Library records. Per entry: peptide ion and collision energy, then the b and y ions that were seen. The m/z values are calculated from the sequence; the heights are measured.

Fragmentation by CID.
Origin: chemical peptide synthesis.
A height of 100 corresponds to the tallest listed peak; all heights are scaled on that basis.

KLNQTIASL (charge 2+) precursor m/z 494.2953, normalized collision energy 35
219.1339/58 y2
242.1863/5 b2
290.1711/35 y3
356.2292/5 b3
385.2320/12 b7²⁺
403.2551/7 y4
428.7480/81 b8²⁺
484.2878/67 b4
504.3028/12 y5
585.3355/12 b5
632.3614/5 y6
698.4196/79 b6
746.4043/7 y7
769.4567/100 b7
856.4887/58 b8

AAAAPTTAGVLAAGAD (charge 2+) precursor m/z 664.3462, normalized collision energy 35
205.0819/6 y2
214.1186/19 b3
262.1034/16 y3
285.1557/41 b4
333.1405/37 y4
404.1776/37 y5
483.2562/28 b6
517.2617/100 y6
584.3038/50 b7
616.3301/12 y7
655.3409/100 b8
673.3515/37 y8
712.3624/6 b9
744.3887/25 y9
811.4308/87 b10
845.4363/50 y10
924.5149/53 b11
995.5520/72 b12
1043.5367/87 y12
1066.5891/69 b13
1114.5739/34 y13
1123.6106/19 b14

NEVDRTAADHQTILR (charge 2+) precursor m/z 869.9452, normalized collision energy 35
502.3347/2 y4
555.2521/1 b10²⁺
563.3042/1 y10²⁺
614.2892/2 b5
619.2814/2 b11²⁺
630.3933/2 y5
641.3547/29 y11²⁺
669.8053/3 b12²⁺
698.8682/1 y12²⁺
726.3473/2 b13²⁺
748.4024/12 y13²⁺
767.4523/100 y6
782.8893/4 b14²⁺
786.3741/1 b7
812.9237/2 y14²⁺
857.4112/2 b8
882.4792/2 y7
953.5163/2 y8
972.4381/77 b9
1024.5535/3 y9
1109.4971/1 b10
1125.6011/5 y10
1564.7714/3 b14

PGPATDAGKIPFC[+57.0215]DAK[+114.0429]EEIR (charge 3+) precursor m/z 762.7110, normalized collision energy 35
252.1343/6 b3
288.2030/17 y2
323.1714/6 b4
394.7167/3 y5²⁺
398.2034/4 b9²⁺
417.2456/10 y3
424.2191/5 b5
430.2352/5 y6²⁺
454.7455/4 b10²⁺
487.7487/8 y7²⁺
503.2718/7 b11²⁺
539.2460/13 b6
546.2882/13 y4
567.7640/6 y8²⁺
576.8060/5 b12²⁺
610.2831/6 b7
641.2982/9 y9²⁺
656.8214/15 b13²⁺
667.3046/11 b8
689.8246/100 y10²⁺
714.3348/12 b14²⁺
746.3666/16 y11²⁺
788.4261/13 y5
795.3995/14 b9
810.4141/9 y12²⁺
838.9249/31 y13²⁺
859.4632/20 y6
870.9223/9 b16²⁺
874.4434/28 y14²⁺
908.4836/23 b10
931.9569/31 y15²⁺
935.4436/7 b17²⁺
974.4902/18 y7
982.4807/74 y16²⁺
999.9649/21 b18²⁺
1005.5364/3 b11
1017.9993/13 y17²⁺
1056.5070/17 b19²⁺
1066.5256/12 y18²⁺
1095.0364/24 y19²⁺
1134.5208/13 y8
1152.6047/2 b12
1281.5892/5 y9
1378.6420/39 y10
1491.7261/3 y11

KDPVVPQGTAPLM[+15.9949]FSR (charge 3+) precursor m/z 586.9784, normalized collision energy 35
244.1292/3 b2
262.1510/2 y2
382.7187/5 b7²⁺
383.6995/45 y6²⁺
409.2194/4 y3
411.2294/6 b8²⁺
419.2180/10 y7²⁺
440.2504/5 b4
461.7533/17 b9²⁺
469.7419/4 y8²⁺
497.2718/71 b10²⁺
498.2526/14 y9²⁺
539.3188/46 b5
545.7982/3 b11²⁺
556.2548/6 y4
562.2819/2 y10²⁺
602.3402/30 b12²⁺
610.8082/58 y11²⁺
636.3715/1 b6
660.3425/3 y12²⁺
669.3389/5 y5
675.8579/3 b13²⁺
709.8766/2 y13²⁺
749.3922/19 b14²⁺
758.4030/4 y14²⁺
764.4301/6 b7
766.3916/100 y6
792.9081/3 b15²⁺
815.9165/2 y15²⁺
821.4516/3 b8
837.4287/8 y7
922.4993/3 b9
938.4764/1 y8
993.5364/13 b10
995.4979/5 y9
1203.6732/1 b12

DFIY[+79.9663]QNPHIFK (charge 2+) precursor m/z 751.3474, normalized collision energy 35
263.1026/21 b2
294.1812/15 y2
321.1921/3 y5²⁺
376.1867/14 b3
378.2136/1 y6²⁺
407.2653/15 y3
442.2429/1 y7²⁺
544.3242/16 y4
548.2184/1 b8²⁺
563.7577/25 y8²⁺
604.7604/41 b9²⁺
619.2164/57 b4
620.2997/100 y9²⁺
641.3770/81 y5
678.2946/13 b10²⁺
693.8339/37 y10²⁺
755.4199/4 y6
861.3179/29 b6
883.4785/39 y7
958.3706/7 b7
1095.4296/19 b8
1126.5082/88 y8
1208.5135/42 b9
1239.5922/14 y9
1355.5820/25 b10

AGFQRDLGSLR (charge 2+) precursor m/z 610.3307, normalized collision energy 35
175.1190/4 y1
276.1343/4 b3
288.2030/3 y2
375.2350/3 y3
404.1928/1 b4
408.7379/2 y7²⁺
432.2565/14 y4
472.7672/3 y8²⁺
545.3406/100 y5
546.3015/22 y9²⁺
560.2939/5 b5
574.8122/2 y10²⁺
660.3675/15 y6
675.3209/83 b6
788.4050/6 b7
845.4265/5 b8
932.4584/8 b9
1045.5425/14 b10

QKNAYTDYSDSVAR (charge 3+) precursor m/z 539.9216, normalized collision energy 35
173.1159/1 y3²⁺
175.1190/5 y1
186.1055/9 b3²⁺
216.6319/2 y4²⁺
246.1561/19 y2
257.1608/2 b2
274.1454/2 y5²⁺
303.1557/1 b5²⁺
317.6614/12 y6²⁺
345.2245/25 y3
353.6796/4 b6²⁺
371.2037/9 b3
399.1931/40 y7²⁺
411.1931/23 b7²⁺
432.2565/56 y4
442.2408/6 b4
456.7065/12 y8²⁺
492.7247/71 b8²⁺
507.2303/49 y9²⁺
547.2834/65 y5
593.7542/17 b10²⁺
605.3042/7 b5
624.2806/7 y11²⁺
634.3155/100 y6
637.2702/20 b11²⁺
681.3021/4 y12²⁺
686.8044/3 b12²⁺
706.3519/6 b6
722.3230/11 b13²⁺
745.3495/6 y13²⁺
797.3788/15 y7
821.3788/19 b7
912.4058/3 y8
984.4421/6 b8

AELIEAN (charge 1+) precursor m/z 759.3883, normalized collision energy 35
314.1711/16 b3
333.1405/6 y3
427.2551/19 b4
446.2245/8 y4
556.2977/34 b5
559.3086/11 y5
627.3348/100 b6
688.3512/2 y6

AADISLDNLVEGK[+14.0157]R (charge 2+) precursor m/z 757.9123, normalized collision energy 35
258.1085/12 b3
371.1925/5 b4
374.2510/23 y3
415.2481/8 y7²⁺
458.2245/7 b5
472.7616/2 y8²⁺
503.2936/14 y4
529.3036/4 y9²⁺
571.3086/3 b6
572.8196/24 y10²⁺
602.3621/14 y5
629.3617/100 y11²⁺
670.8564/1 b13²⁺
686.3356/35 b7
686.8752/8 y12²⁺
715.4461/9 y6
722.3937/8 y13²⁺
800.3785/2 b8
829.4890/73 y7
913.4625/6 b9
944.5160/32 y8
1012.5309/3 b10
1057.6000/20 y9
1141.5735/4 b11
1144.6321/42 y10
1257.7162/2 y11
1340.7056/2 b13
1372.7430/2 y12

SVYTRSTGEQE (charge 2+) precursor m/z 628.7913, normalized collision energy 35
187.1077/8 b2
276.1190/12 y2
350.1711/18 b3
405.1616/5 y3
451.2187/14 b4
462.1831/12 y4
491.2354/8 b9²⁺
535.7411/100 y9²⁺
555.2647/86 b10²⁺
563.2308/17 y5
607.3198/63 b5
650.2628/38 y6
694.3519/18 b6
795.3995/41 b7
806.3639/17 y7
852.4210/14 b8
907.4116/19 y8
981.4636/30 b9
1070.4749/22 y9
1109.5222/4 b10

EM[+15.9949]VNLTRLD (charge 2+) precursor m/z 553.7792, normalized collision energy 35
247.1288/26 y2
277.0853/6 b2
366.2060/1 y6²⁺
376.1537/8 b3
403.2299/50 y3
415.7402/9 y7²⁺
430.7184/16 b7²⁺
487.2604/64 b8²⁺
489.2579/6 y8²⁺
490.1966/7 b4
504.2776/100 y4
603.2807/8 b5
617.3617/26 y5
704.3284/4 b6
731.4046/43 y6
830.4730/26 y7
860.4294/15 b7
973.5135/2 b8
977.5084/1 y8

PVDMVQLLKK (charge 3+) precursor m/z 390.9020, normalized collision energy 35
147.1128/10 y1
194.6496/1 y3²⁺
197.1284/16 b2
251.1916/7 y4²⁺
275.2078/12 y2
312.1554/18 b3
315.2209/7 y5²⁺
364.7551/5 y6²⁺
430.2753/17 y7²⁺
443.1959/60 b4
487.7888/100 y8²⁺
501.3759/77 y4
537.3230/45 y9²⁺
542.2643/35 b5
629.4344/20 y5
670.3229/18 b6
728.5029/3 y6
783.4069/3 b7
896.4910/3 b8